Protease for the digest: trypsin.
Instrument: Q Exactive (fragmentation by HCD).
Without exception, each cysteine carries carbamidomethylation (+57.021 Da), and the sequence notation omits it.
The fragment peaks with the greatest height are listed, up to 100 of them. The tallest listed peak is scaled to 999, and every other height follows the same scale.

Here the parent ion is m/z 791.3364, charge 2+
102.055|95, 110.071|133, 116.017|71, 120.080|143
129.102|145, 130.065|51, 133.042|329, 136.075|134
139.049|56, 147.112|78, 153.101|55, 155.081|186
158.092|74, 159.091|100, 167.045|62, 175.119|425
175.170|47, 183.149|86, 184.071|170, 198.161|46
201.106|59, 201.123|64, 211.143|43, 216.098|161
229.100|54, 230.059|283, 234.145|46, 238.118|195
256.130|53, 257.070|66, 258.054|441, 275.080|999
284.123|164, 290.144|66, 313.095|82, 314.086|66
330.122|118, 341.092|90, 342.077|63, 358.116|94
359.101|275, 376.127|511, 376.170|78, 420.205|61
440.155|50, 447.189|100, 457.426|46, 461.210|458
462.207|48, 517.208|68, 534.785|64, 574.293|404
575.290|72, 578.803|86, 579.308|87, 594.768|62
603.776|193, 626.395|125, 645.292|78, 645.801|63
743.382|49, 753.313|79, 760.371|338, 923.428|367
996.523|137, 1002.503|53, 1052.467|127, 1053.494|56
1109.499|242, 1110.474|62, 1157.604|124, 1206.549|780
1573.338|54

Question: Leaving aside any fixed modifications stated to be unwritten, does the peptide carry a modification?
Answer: No.

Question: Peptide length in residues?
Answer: It contains 13 residues.

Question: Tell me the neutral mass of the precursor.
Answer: 1580.658 Da = 2 × (m/z − 1.00728).

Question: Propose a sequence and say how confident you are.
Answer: CNTPGEYWLGNDR
Match probability: 0.99
Close rivals: none

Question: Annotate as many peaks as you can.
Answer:
ion	m/z
imm E	102.055
a1	133.042
imm Y	136.075
internal-PG	155.081
y1-NH3	158.092
imm W	159.091
y1	175.119
internal-NT	216.098
internal-TPG-H2O	238.118
internal-TPG	256.130
b2-H2O	257.070
b2-NH3	258.054
b2	275.080
internal-PGE	284.123
y2	290.144
b3-H2O	358.116
b3-NH3	359.101
b3	376.127
y4	461.210
y5	574.293
y10-H2O(2+)	594.768
y10(2+)	603.776
y11-H2O(2+)	645.292
y6	760.371
y7	923.428
y8	1052.467
y9	1109.499
y10	1206.549